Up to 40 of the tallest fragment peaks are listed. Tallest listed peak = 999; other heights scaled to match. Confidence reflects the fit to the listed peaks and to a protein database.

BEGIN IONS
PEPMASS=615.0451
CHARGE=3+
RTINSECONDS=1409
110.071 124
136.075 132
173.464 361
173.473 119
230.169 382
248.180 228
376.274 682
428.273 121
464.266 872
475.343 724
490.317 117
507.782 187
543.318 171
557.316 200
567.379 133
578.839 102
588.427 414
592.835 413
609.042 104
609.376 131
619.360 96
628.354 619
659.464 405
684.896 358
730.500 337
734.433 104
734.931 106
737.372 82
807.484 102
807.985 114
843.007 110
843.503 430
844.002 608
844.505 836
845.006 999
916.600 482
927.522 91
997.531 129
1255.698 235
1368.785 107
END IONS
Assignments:
| m/z | ion |
|---|---|
| 376.27 | y1 |
| 475.34 | y2 |
| 588.43 | y3 |
| 659.46 | y4 |
| 730.50 | y5 |
| 916.60 | y7 |
| 927.52 | b6 |
| 464.27 | b6++ |
| 507.78 | b7++ |
| 557.32 | b8++ |
| 592.84 | b9++ |
| 1255.70 | b10 |
| 628.35 | b10++ |
| 1368.79 | b11 |
| 684.90 | b11++ |
| 734.43 | b12++ |
| 567.38 | b3-NH3 |
| 997.53 | b7-NH3 |
| 609.04 | precursor-H2O+++ |
| 230.17 | cleaved tag |
| 609.38 | precursor-H2O+++ isotope |
| 734.93 | b12++ isotope |
Proposed sequence: (+229.16)-VVRPMDSVAAIVK(+229.16) 99%
Formula: C77[13C]8H149N19[15N]2O21S | Mass error: -1.7 ppm | Bonds covered: 7 of 12 | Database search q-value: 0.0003 | Protein: Uncharacterized protein (CTHT_0014990, G0S1V7) | Protein positions: 591-603 | Neutral mass: 1842.113 Da

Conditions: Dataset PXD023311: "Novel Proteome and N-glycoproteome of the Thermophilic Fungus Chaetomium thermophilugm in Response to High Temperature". Sample source (organism): Thermochaetoides thermophila. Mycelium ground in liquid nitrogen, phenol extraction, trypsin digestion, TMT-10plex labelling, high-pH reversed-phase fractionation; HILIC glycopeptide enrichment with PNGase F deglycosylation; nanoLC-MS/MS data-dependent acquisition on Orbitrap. Conditions of this sample: strain: CGMCC 3.17990; material: mycelium; medium: CCM medium; time: 3 days growth; temperature: 30, 50 and 55 °C mixed in one TMT set; fraction: 8. Proteolytic enzyme: trypsin. Instrument used: Q Exactive Plus. Fragmentation used: HCD.